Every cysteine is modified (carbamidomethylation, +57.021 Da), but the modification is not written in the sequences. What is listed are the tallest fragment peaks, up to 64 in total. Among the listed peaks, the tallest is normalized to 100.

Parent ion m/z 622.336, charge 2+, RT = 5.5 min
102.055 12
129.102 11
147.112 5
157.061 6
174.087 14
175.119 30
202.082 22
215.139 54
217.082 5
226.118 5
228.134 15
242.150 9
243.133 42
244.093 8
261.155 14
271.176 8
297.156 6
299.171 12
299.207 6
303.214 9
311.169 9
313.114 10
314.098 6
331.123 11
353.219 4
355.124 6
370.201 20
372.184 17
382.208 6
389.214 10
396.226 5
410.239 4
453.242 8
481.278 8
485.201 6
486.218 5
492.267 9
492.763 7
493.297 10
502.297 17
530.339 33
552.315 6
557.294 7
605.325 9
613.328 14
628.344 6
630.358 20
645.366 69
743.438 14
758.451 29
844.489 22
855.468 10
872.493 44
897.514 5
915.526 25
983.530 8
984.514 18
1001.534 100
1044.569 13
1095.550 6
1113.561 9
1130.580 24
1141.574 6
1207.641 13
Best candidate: LEENIDNIKR, firm
PTMs: none
Molecular formula: C52H90N16O19
Bond coverage: 8 of 9
Residues whose order the peaks leave open: N7-I8
Fragment assignments: immonium E at 102.055, y1 at 175.119, a2 at 215.139, internal NI at 228.134, b2 at 243.133, internal EN at 244.093, y2 at 303.214, b4 at 486.218, y8-H2O(2+) at 492.267, y8-NH3(2+) at 492.763, y4 at 530.339, prec-H2O(2+) at 613.328, y5-NH3 at 628.344, y5 at 645.366, y6 at 758.451, y7-NH3 at 855.468, y7 at 872.493, y8-H2O at 983.530, y8-NH3 at 984.514, y8 at 1001.534, y9-NH3 at 1113.561, y9 at 1130.580

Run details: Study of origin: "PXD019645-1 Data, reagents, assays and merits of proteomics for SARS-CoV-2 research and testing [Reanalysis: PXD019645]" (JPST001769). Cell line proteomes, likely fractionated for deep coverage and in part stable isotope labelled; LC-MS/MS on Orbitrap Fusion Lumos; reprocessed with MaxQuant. Digestion was done with trypsin. Spectra were acquired on Orbitrap Fusion Lumos.